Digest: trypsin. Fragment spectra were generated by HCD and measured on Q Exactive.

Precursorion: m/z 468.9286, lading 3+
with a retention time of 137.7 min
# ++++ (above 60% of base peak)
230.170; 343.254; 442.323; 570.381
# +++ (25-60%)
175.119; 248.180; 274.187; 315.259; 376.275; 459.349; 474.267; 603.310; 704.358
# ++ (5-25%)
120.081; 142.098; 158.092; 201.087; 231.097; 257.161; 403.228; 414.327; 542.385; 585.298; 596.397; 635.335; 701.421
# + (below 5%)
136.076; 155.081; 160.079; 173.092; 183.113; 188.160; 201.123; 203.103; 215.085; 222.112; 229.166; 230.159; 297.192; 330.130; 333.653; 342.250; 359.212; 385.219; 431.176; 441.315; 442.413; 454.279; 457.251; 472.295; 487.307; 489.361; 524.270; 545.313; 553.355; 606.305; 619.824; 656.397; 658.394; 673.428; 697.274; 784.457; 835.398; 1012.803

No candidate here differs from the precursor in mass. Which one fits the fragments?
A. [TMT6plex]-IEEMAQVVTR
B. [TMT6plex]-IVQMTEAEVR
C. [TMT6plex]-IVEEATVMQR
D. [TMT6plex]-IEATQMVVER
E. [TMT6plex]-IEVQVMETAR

B, which is [TMT6plex]-IVQMTEAEVR.

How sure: confident, 99%
Annotation: 175.119 is y1 +R, 274.187 is y2 +V, 403.228 is y3 +E, 474.267 is y4 +A, 603.310 is y5 +E, 704.358 is y6 +T, 835.398 is y7 +M, 343.254 is b1 +[TMT6plex]-I, 442.323 is b2 +V, 570.381 is b3 +Q, 701.421 is b4 +M, 158.092 is y1-NH3, 257.161 is y2-NH3, 385.219 is y3-H2O, 585.298 is y5-H2O, 553.355 is b3-NH3, 784.457 is b5-H2O, 315.259 is a1, 414.327 is a2, 542.385 is a3, 673.428 is a4, 173.092 is EA-CO internal, 201.087 is EA internal, 203.103 is TE-CO internal, 231.097 is TE internal, 330.130 is EAE internal, 431.176 is TEAE internal, 230.170 is whole tag